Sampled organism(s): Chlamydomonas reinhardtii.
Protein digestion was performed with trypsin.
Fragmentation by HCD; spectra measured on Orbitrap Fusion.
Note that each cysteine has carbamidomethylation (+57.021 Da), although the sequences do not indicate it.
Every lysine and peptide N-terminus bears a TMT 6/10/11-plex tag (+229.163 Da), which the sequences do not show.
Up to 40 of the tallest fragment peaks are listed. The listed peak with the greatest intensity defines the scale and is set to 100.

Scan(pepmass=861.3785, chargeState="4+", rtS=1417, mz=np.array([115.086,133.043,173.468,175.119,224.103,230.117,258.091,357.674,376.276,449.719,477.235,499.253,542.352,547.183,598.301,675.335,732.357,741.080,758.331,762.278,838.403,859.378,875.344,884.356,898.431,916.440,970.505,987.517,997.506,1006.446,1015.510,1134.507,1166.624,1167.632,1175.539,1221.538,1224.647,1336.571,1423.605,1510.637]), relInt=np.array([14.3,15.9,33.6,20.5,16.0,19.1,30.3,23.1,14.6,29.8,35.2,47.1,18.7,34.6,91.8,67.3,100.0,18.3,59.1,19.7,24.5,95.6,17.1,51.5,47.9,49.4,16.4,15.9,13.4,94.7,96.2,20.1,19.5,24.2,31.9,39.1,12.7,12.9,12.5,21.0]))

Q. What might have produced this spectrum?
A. SCPTGPSVCSATQLPCSSDSQFTCPYYR (firm, 99%)

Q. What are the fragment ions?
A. 133.043 is imm C(cam), 175.119 is y1, 258.091 is internal-CP, 477.235 is b2, 547.183 is internal-PCSSD, 598.301 is y4, 675.335 is b4, 732.357 is b5, 758.331 is y5, 859.378 is y6, 884.356 is y14^2, 898.431 is b7-H2O, 916.440 is b7, 987.517 is a8, 997.506 is b8-H2O, 1006.446 is y7, 1015.510 is b8, 1134.507 is y8, 1175.539 is b9, 1221.538 is y9, 1336.571 is y10, 1423.605 is y11, 1510.637 is y12

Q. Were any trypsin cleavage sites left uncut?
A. The peptide contains none.

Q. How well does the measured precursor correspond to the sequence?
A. That is an error of -2.6 ppm, since the calculated m/z is 861.3807.

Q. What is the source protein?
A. Choline transporter-like protein (CHLRE_01g021500v5, A0A2K3E635), residues 107 to 134.

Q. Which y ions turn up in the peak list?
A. y1, y4, y5, y6, y7, y8, y9, y10, y11, y12 and y14.